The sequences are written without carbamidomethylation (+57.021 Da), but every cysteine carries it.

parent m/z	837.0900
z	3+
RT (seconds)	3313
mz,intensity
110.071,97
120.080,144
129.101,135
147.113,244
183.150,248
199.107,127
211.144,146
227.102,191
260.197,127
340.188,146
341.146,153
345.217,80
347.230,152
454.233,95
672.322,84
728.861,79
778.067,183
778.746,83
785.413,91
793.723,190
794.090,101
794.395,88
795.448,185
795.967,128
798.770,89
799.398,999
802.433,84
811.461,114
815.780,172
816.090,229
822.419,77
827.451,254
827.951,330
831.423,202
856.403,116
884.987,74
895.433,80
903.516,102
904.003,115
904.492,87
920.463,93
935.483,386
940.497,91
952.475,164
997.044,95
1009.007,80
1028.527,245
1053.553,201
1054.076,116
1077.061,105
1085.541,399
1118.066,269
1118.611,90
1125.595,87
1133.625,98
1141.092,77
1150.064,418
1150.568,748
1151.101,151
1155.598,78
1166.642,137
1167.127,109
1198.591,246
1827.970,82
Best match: LPENWTDTRETLLEGM(ox)LFSLK, 0.99
Modified residues: oxidation on M16; Formula: C112H177N27O36S; Monoisotopic mass: 2508.2570 Da; Error: -3.5 ppm; Explained intensity: 63%; Protein match: Low density lipoprotein receptor adapter protein 1 (LDLRAP1, Q5SW96); Taxon: Homo sapiens; Observed mass: 2508.248 Da; Residues the ladder does not order: T6-D7, T8-T11, E14-F18
Annotated peaks: imm(F) 120.080, y1-H2O 129.101, y1 147.113, a2 183.150, b2 211.144, y2 260.197, b3 340.188, int PEN 341.146, y3 347.230, b4 454.233, b11++ 672.322, b12++ 728.861, b13++ 785.413, y14-CH4SO++ 795.448, y20+++ 799.398, y14++ 827.451, y14++ M+1 827.951, parent-NH3+++ 831.423, y16++ 935.483, y8 940.497, y17++ 1028.527, y9 1053.553, y18++ 1085.541, y19-CH4SO++ 1118.066, y19++ 1150.064, y19++ M+1 1150.568, y10 1166.642, y20++ 1198.591

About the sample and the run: The sample was prepared from Homo sapiens. The proteins were cleaved with trypsin. Dissociation method: HCD.